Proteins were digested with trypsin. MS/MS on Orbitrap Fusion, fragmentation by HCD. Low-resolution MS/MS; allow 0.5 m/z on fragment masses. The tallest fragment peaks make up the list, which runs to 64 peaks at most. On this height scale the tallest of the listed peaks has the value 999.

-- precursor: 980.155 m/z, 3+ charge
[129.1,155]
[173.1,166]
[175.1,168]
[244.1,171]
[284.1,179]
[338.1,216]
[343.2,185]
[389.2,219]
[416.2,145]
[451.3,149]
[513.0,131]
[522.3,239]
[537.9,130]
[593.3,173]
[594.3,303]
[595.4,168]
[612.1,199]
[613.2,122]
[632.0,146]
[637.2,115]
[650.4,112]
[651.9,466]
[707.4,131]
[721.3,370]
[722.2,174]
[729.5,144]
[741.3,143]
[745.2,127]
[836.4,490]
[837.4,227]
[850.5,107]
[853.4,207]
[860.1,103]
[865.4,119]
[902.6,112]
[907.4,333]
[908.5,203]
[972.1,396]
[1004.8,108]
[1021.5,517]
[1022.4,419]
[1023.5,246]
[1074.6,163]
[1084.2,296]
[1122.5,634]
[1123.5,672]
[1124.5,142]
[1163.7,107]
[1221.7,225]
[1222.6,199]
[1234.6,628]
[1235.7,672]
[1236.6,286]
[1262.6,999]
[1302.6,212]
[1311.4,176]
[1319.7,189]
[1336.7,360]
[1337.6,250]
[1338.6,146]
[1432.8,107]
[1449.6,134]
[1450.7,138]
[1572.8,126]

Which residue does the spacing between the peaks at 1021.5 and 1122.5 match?
The gap amounts to 101.0; the matching residue is threonine (T) at residue mass 101.0.

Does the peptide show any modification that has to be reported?
No modification to report.

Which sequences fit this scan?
{"ATENPPSRPPDVVEIDVTNADQAALYR": "99%"}

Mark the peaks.
1262.6 y23^2; 1235.7 b24-H2O^2; 1122.5 y10; 1021.5 y9; 836.4 y7; 1022.4 y9 isotope; 721.3 y6; 1336.7 y12; 907.4 y8; 1337.6 y12 isotope; 522.3 y4; 837.4 y7 isotope; 1221.7 y11; 338.1 y2; 853.4 b8; 908.5 y8 isotope; 1222.6 y11 isotope; 284.1 b3-H2O; 722.2 y6 isotope; 593.3 y5; 175.1 y1; 173.1 b2; 451.3 y3; 416.2 b4; 1450.7 y13 isotope; 1449.6 y13; 850.5 b16-H2O^2